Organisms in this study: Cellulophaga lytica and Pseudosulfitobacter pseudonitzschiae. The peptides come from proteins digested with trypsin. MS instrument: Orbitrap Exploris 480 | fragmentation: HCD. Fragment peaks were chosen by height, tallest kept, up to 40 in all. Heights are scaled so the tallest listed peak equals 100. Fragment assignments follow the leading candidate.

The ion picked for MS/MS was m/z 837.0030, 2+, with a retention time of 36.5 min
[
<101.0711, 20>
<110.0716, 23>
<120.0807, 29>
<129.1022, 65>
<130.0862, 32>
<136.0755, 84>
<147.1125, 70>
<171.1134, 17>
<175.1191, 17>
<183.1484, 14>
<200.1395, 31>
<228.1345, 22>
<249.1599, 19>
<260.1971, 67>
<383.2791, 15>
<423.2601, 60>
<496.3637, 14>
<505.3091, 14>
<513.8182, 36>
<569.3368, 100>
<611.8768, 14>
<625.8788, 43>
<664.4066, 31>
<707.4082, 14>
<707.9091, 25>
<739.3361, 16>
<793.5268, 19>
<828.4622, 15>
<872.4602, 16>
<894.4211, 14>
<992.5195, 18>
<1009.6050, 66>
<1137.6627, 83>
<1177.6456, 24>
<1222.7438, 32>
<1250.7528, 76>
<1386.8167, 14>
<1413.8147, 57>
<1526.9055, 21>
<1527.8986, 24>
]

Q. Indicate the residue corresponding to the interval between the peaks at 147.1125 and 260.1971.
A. The step is 113.0846; leucine or isoleucine (L/I) has residue mass 113.0841 and matches it.

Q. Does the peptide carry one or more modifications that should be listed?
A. No, nothing to report.

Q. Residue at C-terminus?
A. That is lysine (K).

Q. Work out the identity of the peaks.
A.
101.0711	imm Q
129.1022	y_1-H2O
130.0862	y_1-NH3
136.0755	imm Y
147.1125	y_1
260.1971	y_2
383.2791	b_3
423.2601	y_3
496.3637	b_4
505.3091	b_9++
569.3368	b_10++
625.8788	b_11++
664.4066	y_5
707.4082	b_12++
793.5268	b_7
1009.6050	b_9
1137.6627	b_10
1177.6456	y_10
1250.7528	b_11
1413.8147	b_12
1526.9055	b_13
1527.8986	b_13 isotope

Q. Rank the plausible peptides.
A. {"ILRLPSLTDQIYIK": 0.99}

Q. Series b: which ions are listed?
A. b3, b4, b7, b9, b10, b11, b12 and b13.